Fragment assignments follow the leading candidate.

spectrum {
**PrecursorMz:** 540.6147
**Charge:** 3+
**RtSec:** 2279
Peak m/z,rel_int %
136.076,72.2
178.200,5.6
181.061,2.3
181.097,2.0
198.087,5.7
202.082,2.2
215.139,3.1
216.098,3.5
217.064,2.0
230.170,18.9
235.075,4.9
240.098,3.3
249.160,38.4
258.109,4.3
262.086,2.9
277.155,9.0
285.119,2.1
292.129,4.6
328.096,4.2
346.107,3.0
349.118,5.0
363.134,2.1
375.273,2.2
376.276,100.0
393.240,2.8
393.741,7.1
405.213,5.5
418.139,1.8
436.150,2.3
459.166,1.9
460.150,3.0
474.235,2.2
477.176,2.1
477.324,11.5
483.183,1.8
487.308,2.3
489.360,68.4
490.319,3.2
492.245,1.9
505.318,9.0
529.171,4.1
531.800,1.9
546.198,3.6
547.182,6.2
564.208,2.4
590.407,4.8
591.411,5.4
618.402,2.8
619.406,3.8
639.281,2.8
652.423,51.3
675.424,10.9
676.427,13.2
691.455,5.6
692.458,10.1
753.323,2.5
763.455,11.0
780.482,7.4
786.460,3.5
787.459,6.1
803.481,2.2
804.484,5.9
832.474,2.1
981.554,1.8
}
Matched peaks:
376.276: y(1) +K[TMT6plex]
489.360: y(2) +L
652.423: y(3) +Y
780.482: y(4) +Q
981.554: y(6) +NS
277.155: b(2) +LY
405.213: b(3) +Q
492.245: b(4) +S
639.281: b(5) +M[Oxidation]
753.323: b(6) +N
763.455: y(4)-NH3
474.235: b(4)-H2O
249.160: a(2)
198.087: int QS-H2O
202.082: int NS
216.098: int QS
217.064: int SM[Oxidation]-H2O
235.075: int SM[Oxidation]
262.086: int M[Oxidation]N
292.129: int YQ
349.118: int SM[Oxidation]N
363.134: int QSM[Oxidation]
436.150: int SM[Oxidation]NS
477.176: int QSM[Oxidation]N
136.076: imm. Y
230.170: tag ion
Interpretation: LYQSM[Oxidation]NSQYLK[TMT6plex]
Assignment confidence: very high
PTMs: oxidation on M5 and a TMT 6/10/11-plex tag on K11
Chemical formula: C69[13C]4H115N16[15N]O22S
Monoisotopic mass: 1618.8228 Da
Mass error: -0.3 ppm
Bonds covered: 9 of 10
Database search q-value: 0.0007
Protein: Lysosomal protective protein (Ctsa, P16675)
Protein positions: 367-377

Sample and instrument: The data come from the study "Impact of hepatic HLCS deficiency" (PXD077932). Sample: Mus musculus. Recorded for this sample: run type: fraction series; material: liver; genotype: Hlcs floxed; time: 24 h fasted; tmt mix: eGFP-injected control and iCre-injected Hlcs liver knockout; fraction: 15. Digest: trypsin. Which instrument and fragmentation? Orbitrap Fusion Lumos and HCD.